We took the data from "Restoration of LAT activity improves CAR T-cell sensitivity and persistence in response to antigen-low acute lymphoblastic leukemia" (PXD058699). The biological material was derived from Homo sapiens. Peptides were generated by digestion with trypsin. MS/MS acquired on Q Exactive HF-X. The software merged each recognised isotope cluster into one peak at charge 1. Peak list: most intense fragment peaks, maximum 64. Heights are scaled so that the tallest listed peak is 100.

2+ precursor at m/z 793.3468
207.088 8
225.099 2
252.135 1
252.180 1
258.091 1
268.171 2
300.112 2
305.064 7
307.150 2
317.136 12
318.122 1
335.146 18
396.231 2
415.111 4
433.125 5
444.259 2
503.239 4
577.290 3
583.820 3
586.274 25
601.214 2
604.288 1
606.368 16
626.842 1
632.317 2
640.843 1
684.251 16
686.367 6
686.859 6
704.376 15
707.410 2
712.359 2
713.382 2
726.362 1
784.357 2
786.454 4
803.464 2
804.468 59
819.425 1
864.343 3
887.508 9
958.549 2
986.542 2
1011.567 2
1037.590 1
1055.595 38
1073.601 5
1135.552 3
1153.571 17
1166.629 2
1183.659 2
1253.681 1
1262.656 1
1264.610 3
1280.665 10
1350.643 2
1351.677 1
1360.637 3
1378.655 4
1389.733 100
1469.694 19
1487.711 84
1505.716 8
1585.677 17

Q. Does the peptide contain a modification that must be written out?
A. The answer is yes: phosphorylation on S2, phosphorylation on T6 and a heavy SILAC label on R13.

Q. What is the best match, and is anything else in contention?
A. HS(ph)QPAT(ph)PTPLQSR(+6) (confidence 99%)

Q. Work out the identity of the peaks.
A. 207.088 b2-H3PO4, 268.171 y2, 305.064 b2, 335.146 b3-H3PO4, 396.231 y3, 415.111 b3-H2O, 433.125 b3, 444.259 y8-H3PO4++, 503.239 b5-H3PO4, 577.290 y10++, 601.214 b5, 606.368 y5, 632.317 y11-H2O++, 684.251 b6-H3PO4, 707.410 y6, 786.454 y7-H2O, 804.468 y7, 887.508 y8-H3PO4, 958.549 y9-H3PO4, 1055.595 y10-H3PO4, 1135.552 y10-H2O, 1153.571 y10, 1183.659 y11-H3PO4, 1264.610 y11-NH3, 1350.643 y12-H3PO4

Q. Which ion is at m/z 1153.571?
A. It is y10 at m/z 1153.571: the last 10 residues (PATPTPLQSR), charge 1+.